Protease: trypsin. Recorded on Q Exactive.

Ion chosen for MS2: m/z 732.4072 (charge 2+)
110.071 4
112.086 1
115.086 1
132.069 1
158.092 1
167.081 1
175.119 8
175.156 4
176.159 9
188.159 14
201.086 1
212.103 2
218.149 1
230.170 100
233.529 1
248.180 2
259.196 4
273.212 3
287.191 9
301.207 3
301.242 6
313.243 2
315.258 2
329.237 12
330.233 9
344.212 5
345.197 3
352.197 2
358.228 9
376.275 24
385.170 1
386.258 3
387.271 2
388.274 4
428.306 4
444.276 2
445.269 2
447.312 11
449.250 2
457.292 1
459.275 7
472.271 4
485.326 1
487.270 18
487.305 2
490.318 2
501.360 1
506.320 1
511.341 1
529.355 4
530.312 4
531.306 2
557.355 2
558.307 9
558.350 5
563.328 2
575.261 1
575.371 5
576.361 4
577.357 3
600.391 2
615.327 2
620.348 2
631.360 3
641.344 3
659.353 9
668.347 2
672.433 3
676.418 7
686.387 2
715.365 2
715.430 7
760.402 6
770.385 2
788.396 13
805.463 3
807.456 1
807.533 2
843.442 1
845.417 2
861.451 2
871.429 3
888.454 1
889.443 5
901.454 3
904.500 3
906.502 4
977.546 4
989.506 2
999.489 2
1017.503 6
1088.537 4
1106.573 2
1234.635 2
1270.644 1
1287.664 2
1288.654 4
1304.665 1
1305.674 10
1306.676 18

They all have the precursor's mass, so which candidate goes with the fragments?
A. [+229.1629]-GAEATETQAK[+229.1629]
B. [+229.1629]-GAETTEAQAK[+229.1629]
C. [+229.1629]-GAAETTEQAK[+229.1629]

Best fit: A

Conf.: 99%
Annotated peaks:
ion	m/z
y1	376.275
y2	447.312
y3	575.371
y4	676.418
y5	805.463
y6	906.502
y7	977.546
b1	287.191
b2	358.228
b3	487.270
b4	558.307
b5	659.353
b6	788.396
b7	889.443
b8	1017.503
b9	1088.537
b5-18	641.344
b6-18	770.385
b7-18	871.429
b8-18	999.489
a1	259.196
a2	330.233
a3	459.275
a4	530.312
a5	631.360
a6	760.402
a7	861.451
a8	989.506
intact tag	230.170